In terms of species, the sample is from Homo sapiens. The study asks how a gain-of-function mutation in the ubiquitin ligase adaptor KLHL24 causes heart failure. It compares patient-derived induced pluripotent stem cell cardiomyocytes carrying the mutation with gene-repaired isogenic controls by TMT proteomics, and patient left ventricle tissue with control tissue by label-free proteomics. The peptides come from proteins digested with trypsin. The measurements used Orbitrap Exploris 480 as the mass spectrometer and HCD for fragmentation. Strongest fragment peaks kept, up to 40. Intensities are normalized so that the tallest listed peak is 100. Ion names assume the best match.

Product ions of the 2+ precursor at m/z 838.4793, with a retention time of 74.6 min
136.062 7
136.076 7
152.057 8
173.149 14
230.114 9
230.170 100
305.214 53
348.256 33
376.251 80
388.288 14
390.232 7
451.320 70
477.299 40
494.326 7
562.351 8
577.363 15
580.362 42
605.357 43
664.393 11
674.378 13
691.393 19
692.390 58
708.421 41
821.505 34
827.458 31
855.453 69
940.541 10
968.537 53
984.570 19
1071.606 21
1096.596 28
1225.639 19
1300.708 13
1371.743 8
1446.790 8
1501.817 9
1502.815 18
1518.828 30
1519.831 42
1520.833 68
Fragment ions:
451.320 y1 +K(tmtpro)
580.362 y2 +E
708.421 y3 +Q
821.505 y4 +L
984.570 y5 +Y
1071.606 y6 +S
1300.708 y8 +TQ
376.251 b1 +(tmtpro)-A
477.299 b2 +T
605.357 b3 +Q
692.390 b4 +S
855.453 b5 +Y
968.537 b6 +L
1096.596 b7 +Q
1225.639 b8 +E
562.351 y2-H2O
691.393 y3-NH3
674.378 b4-H2O
348.256 a1
577.363 a3
664.393 a4
827.458 a5
940.541 a6
230.114 internal-TQ
136.076 immonium Y
305.214 tag ion
Putative IDs:
* (tmtpro)-ATQSYLQEK(tmtpro) (0.99)
Mods: a TMTpro tag on the N-terminus and a TMTpro tag on K9; Molecular formula: C62[13C]14H124N14[15N]4O23; Calculated monoisotopic mass: 1674.9438 Da; Cleavages seen: 8 of 8; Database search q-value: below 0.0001; Source protein: YLP motif-containing protein 1 (YLPM1, P49750); Location: 491-499; Neutral mass: 1674.944 Da